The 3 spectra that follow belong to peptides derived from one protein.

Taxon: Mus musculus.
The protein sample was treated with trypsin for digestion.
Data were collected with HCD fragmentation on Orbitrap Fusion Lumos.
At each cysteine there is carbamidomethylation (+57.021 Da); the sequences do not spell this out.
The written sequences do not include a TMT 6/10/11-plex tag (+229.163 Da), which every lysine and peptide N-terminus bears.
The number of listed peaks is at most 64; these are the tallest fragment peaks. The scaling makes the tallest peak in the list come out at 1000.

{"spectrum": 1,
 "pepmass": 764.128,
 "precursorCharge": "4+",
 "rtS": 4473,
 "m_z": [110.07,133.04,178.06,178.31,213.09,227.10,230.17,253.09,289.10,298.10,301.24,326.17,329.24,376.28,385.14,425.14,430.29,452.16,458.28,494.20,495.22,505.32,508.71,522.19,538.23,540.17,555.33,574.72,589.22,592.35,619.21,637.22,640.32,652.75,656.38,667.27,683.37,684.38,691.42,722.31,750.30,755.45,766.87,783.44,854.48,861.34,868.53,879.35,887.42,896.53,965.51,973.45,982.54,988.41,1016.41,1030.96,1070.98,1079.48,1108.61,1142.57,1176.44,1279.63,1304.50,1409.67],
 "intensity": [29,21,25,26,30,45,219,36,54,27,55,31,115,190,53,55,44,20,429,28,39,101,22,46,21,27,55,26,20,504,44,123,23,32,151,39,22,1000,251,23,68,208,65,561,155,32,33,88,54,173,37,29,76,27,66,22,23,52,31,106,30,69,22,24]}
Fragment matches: {"y_1 +K": 376.28, "y_2 +E": 505.32, "y_3 +S": 592.35, "y_4 +V": 691.42, "y_5 +Y": 854.48, "y_6 +Q": 982.54, "y_7 +C": 1142.57, "y_8 +H": 1279.63, "y_8(2+)": 640.32, "y_12(2+)": 887.42, "y_14(2+) +GD": 973.45, "y_15(2+) +D": 1030.96, "y_16(2+) +P": 1079.48, "b_1 +V": 329.24, "b_2 +E": 458.28, "b_3 +P": 555.33, "b_4 +E": 684.38, "b_5 +V": 783.44, "b_6 +L": 896.53, "b_8 +PD": 1108.61, "b_12(2+)": 766.87, "y_6-NH3": 965.51, "y_16-NH3(2+)": 1070.98, "a_1": 301.24, "a_2": 430.29, "a_4": 656.38, "a_5": 755.45, "a_6": 868.53, "PD internal": 213.09, "EP internal": 227.10, "DH internal": 253.09, "CQ internal": 289.10, "HC internal": 298.10, "PEV internal": 326.17, "PDGD internal": 385.14, "DGDH internal": 425.14, "CQY internal": 452.16, "HDLE internal": 495.22, "PDGDH internal": 522.19, "HCQY internal": 589.22, "PDGDHD internal": 637.22, "imm H": 110.07, "imm C(cam)": 133.04, "tag ion": 230.17}
Assignment: VEPEVLPDGDHDLEHCQYVSEK
Probability correct: 99%
Other contenders: none in contention

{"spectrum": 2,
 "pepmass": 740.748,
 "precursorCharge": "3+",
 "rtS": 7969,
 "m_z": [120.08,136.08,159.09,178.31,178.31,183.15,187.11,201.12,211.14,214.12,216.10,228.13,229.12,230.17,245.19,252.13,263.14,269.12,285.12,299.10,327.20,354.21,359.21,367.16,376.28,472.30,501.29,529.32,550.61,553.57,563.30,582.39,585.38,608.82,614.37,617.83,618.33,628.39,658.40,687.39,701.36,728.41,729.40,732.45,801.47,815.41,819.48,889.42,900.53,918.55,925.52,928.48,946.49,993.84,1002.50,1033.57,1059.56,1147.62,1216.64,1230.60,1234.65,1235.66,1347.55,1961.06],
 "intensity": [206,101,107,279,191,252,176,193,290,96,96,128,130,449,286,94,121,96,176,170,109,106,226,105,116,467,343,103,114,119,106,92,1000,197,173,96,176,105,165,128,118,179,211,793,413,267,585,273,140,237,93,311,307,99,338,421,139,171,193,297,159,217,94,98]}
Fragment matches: {"y_2 +IL": 245.19, "b_1 +E": 359.21, "b_2 +L": 472.30, "b_3 +L": 585.38, "b_4 +F": 732.45, "b_5 +S": 819.48, "b_6 +V": 918.55, "b_7 +D": 1033.57, "b_8 +N": 1147.62, "b_9 +S": 1234.65, "b_5-H2O": 801.47, "b_6-H2O": 900.53, "b_9-H2O": 1216.64, "GGV internal": 214.12, "IGG internal": 228.13, "IGGV internal": 327.20, "imm F": 120.08, "tag ion": 230.17, "b_9 isotope": 1235.66}
Assignment: ELLFSVDNSISQSIGGVIL
Probability correct: 99%
Other contenders: none in contention

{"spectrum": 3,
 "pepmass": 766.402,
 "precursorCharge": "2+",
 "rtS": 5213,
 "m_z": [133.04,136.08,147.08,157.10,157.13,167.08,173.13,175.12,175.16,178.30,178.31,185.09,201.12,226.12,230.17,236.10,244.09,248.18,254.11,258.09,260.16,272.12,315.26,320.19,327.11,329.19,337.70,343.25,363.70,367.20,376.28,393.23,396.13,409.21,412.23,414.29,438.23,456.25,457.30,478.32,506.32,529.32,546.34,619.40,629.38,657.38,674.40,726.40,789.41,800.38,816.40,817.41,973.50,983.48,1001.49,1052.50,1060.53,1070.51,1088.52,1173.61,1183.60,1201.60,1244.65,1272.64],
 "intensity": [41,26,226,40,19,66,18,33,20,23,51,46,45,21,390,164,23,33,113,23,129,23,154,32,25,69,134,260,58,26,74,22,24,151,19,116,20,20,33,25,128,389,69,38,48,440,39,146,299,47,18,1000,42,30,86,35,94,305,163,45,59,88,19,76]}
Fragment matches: {"y_1 +Q": 147.08, "y_2 +I": 260.16, "b_1 +I": 343.25, "b_2 +A": 414.29, "b_3 +D": 529.32, "b_4 +Q": 657.38, "b_5 +C": 817.41, "b_7 +PS": 1001.49, "b_8 +S": 1088.52, "b_9 +L": 1201.60, "b_10 +A": 1272.64, "b_5-NH3": 800.38, "b_7-H2O": 983.48, "b_8-H2O": 1070.51, "b_9-H2O": 1183.60, "a_1": 315.26, "a_4": 629.38, "a_5": 789.41, "a_7": 973.50, "a_8": 1060.53, "a_9": 1173.61, "a_10": 1244.65, "PS-CO internal": 157.10, "PS-H2O internal": 167.08, "SL-CO internal": 173.13, "PS internal": 185.09, "SL internal": 201.12, "DQ internal": 244.09, "PSS-H2O internal": 254.11, "CP internal": 258.09, "PSS internal": 272.12, "PSSLA internal": 456.25, "imm C(cam)": 133.04, "tag ion": 230.17}
Assignment: IADQCPSSLAIQ
Probability correct: 99%
Other contenders: none in contention

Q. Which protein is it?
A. Fructose-bisphosphate aldolase B (Aldob, Q91Y97).

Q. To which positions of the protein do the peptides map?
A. ELLFSVDNSISQSIGGVIL (61-79), IADQCPSSLAIQ (154-165), VEPEVLPDGDHDLEHCQYVSEK (187-208).

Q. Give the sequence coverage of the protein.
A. 53 of 364 residues (15%).